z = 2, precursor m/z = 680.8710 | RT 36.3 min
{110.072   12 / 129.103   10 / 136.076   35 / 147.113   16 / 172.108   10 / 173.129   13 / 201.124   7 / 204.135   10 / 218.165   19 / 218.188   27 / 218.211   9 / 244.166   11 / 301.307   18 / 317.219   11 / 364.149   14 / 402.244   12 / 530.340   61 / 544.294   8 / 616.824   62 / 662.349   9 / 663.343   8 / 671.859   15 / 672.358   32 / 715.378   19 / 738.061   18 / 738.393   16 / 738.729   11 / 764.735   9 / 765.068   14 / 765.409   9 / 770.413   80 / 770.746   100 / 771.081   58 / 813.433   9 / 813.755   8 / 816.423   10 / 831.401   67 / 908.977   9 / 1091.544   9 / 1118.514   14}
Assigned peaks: 129.10 (y1-H2O), 147.11 (y1), 530.34 (y4), 671.86 (parent-H2O²⁺), 672.36 (parent-NH3²⁺), 715.38 (y6-NH3), 831.40 (b7), 1091.54 (y9)
What it could be:
1. LRDMLSDVRQK [90%]
Monoisotopic mass: 1359.7293 Da
Intensity explained: 26%
Bonds covered: 3 of 10
Protein: Epidermal growth factor receptor substrate 15-like 1 (Eps15l1, Q60902)
Protein positions: 457-467
Taxon: Mus musculus
Measured neutral mass: 1359.727 Da

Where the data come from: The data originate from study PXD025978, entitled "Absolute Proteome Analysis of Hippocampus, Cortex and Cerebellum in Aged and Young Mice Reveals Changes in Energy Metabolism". The sample was obtained from Mus musculus. Conditions of this sample: strain: C57BL/10J; extract: SDS lysate, MED FASP LysC and trypsin digest. Proteolytic enzyme: trypsin. The mass spectrometer used was Q Exactive HF, with HCD as the fragmentation method.